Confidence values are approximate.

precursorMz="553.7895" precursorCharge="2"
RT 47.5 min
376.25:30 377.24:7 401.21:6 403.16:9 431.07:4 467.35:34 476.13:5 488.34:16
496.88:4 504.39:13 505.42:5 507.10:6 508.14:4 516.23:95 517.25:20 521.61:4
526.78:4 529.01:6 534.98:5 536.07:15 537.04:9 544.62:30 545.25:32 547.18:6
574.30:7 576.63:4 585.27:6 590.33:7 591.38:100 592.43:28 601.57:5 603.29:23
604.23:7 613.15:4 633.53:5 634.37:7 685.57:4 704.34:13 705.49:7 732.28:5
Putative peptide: (+42.01)-MNDISQK(+229.16) (99%)
Modified residues: acetylation on the N-terminus and a TMT 6/10/11-plex tag on K7; Formula: C43[13C]4H80N11[15N]O16S; Calculated monoisotopic mass: 1105.5640 Da; Precursor mass error: +0.4 ppm; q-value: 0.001; Protein match: Nexilin (NEXN, Q0ZGT2); Organism: Homo sapiens; Measured neutral mass: 1105.564 Da
Fragment matches: 376.25 is y1+ | 504.39 is y2+ | 591.38 is y3+ | 704.34 is y4+ | 467.35 is y6++ | 403.16 is b3+ | 516.23 is b4+ | 603.29 is b5+ | 585.27 is b5-H2O+ | 545.25 is precursor-H2O++ | 377.24 is y1+ 13C | 505.42 is y2+ 13C | 517.25 is b4+ 13C | 592.43 is y3+ 13C | 604.23 is b5+ 13C | 705.49 is y4+ 13C

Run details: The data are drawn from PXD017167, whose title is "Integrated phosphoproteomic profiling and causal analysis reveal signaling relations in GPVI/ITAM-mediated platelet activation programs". The sample analysed here came from Homo sapiens. Platelet lysis in deoxycholate, trypsin digestion, anti-pTyr immunoaffinity enrichment then TiO2 phosphopeptide enrichment, TMT 10-plex labeling, 2D reversed-phase LC-MS/MS (SPS-MS3) on Orbitrap Fusion. The peptides come from proteins digested with trypsin. Peptides were fragmented with CID and the spectra were recorded on Orbitrap Fusion ETD. Low-resolution MS/MS; allow 0.5 m/z on fragment masses.